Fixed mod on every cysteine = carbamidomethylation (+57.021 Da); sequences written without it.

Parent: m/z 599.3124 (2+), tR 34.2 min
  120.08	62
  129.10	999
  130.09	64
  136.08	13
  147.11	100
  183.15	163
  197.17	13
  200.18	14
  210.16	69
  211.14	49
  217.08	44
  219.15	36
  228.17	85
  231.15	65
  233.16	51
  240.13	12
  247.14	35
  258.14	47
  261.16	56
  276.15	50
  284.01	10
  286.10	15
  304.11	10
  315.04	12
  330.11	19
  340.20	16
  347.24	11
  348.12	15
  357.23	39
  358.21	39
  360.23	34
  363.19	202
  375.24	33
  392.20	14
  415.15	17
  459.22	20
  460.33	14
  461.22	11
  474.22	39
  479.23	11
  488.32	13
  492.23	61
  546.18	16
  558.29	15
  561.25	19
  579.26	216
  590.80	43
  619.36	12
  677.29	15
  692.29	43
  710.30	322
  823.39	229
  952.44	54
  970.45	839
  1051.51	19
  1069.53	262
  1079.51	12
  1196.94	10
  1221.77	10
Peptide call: KVFLMSESEK
Certainty: confident
Modifications: none | Formula: C53H88N12O17S | Theoretical neutral mass: 1196.6111 Da | Explained intensity: 91% | Cleavages seen: 9 of 9 | Source protein: Probable ATP-dependent RNA helicase DDX23 (DDX23, Q9BUQ8) | Species: Homo sapiens | Measured neutral mass: 1196.610 Da
Peak labels:
m/z 147.11: y1
m/z 276.15: y2
m/z 363.19: y3
m/z 492.23: y4
m/z 579.26: y5
m/z 710.30: y6
m/z 823.39: y7
m/z 970.45: y8
m/z 1069.53: y9
m/z 228.17: b2
m/z 375.24: b3
m/z 488.32: b4
m/z 619.36: b5
m/z 1051.51: b9
m/z 129.10: y1-H2O
m/z 130.09: y1-NH3
m/z 258.14: y2-H2O
m/z 474.22: y4-H2O
m/z 561.25: y5-H2O
m/z 692.29: y6-H2O
m/z 952.44: y8-H2O
m/z 210.16: b2-H2O
m/z 211.14: b2-NH3
m/z 357.23: b3-H2O
m/z 358.21: b3-NH3
m/z 200.18: a2
m/z 347.24: a3
m/z 460.33: a4
m/z 590.80: p-NH3 2+
m/z 217.08: internal-SE
m/z 219.15: internal-VF-CO
m/z 233.16: internal-FL-CO
m/z 247.14: internal-VF
m/z 261.16: internal-FL
m/z 286.10: internal-SES-H2O
m/z 304.11: internal-SES
m/z 330.11: internal-MSE-H2O
m/z 348.12: internal-MSE
m/z 360.23: internal-VFL
m/z 392.20: internal-FLM
m/z 479.23: internal-FLMS
m/z 120.08: Imm-F

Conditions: In terms of species, the sample is from Homo sapiens. Ions fragmented via HCD.